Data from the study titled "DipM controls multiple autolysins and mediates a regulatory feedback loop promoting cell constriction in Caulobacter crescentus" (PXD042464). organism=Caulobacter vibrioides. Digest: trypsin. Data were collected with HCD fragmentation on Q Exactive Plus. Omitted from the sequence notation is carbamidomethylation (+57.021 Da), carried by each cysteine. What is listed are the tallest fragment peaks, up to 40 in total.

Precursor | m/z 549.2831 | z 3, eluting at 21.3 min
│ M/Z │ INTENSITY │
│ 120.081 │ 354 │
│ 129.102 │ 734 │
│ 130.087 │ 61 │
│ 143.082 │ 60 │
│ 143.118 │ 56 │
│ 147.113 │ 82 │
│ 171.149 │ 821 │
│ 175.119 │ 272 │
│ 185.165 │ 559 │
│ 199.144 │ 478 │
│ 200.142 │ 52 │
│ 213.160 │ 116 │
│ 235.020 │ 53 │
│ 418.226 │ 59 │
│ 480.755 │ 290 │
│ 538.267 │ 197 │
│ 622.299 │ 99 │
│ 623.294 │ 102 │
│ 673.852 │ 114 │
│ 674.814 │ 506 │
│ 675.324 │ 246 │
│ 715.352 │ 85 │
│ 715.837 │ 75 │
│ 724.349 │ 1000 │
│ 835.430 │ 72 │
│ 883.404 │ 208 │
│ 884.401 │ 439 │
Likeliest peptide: VVVGTDDERAQAVMR - 0.90
Elemental formula: C67H116N22O24S | Monoisotopic mass: 1644.8254 Da | Error: +1.3 ppm | Share of listed intensity explained: 52% | Residues whose order the peaks leave open: G4-D6, E8-M14
Explained peaks:
171.149  a2
175.119  y1
199.144  b2
480.755  y8++
538.267  y9++
674.814  y12++
715.352  y13-H2O++
715.837  y13-NH3++
724.349  y13++